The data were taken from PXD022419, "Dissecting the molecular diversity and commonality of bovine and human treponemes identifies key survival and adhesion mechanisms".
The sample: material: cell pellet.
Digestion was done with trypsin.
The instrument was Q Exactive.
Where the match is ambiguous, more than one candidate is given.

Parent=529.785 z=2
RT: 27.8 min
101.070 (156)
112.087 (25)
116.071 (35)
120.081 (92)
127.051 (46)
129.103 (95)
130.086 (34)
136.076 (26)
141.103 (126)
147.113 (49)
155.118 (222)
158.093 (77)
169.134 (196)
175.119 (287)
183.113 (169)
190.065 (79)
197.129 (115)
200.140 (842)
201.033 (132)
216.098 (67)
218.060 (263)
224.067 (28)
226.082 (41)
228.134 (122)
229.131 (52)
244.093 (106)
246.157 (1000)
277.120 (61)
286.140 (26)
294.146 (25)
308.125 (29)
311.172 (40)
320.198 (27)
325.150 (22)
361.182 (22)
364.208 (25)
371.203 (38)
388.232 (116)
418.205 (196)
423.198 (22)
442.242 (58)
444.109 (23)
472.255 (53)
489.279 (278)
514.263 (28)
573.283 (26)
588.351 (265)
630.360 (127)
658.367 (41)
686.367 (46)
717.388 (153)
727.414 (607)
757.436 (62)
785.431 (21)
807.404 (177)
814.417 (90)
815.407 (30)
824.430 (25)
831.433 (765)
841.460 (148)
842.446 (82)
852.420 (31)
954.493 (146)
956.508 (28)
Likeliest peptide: NINEVTGGVR
Estimated probability: 0.99
PTMs: none | Explained intensity: 37% | Bonds covered: 6 of 9 | Protein match: Methyl-accepting chemotaxis protein (HMPREF9195_00042, A0AA87THI4) | Location: 630-639 | Measured neutral mass: 1057.555 Da | Order not shown by the fragments: N1-I2, G7-V9
Interpreted peaks: 175.119 y1 | 388.232 y4 | 489.279 y5 | 588.351 y6 | 717.388 y7 | 831.433 y8 | 228.134 b2 | 158.093 y1-NH3 | 371.203 y4-NH3 | 472.255 y5-NH3 | 325.150 b3-NH3 | 200.140 a2 | 216.098 internal TGG | 112.087 Imm-R-NH3
Looks chimeric with: GC(cam)NPVLGDAR (2+), giving 218.060 b2 | 246.157 y2 | 361.182 y3 | 418.205 y4 | 630.360 y6 | 727.414 y7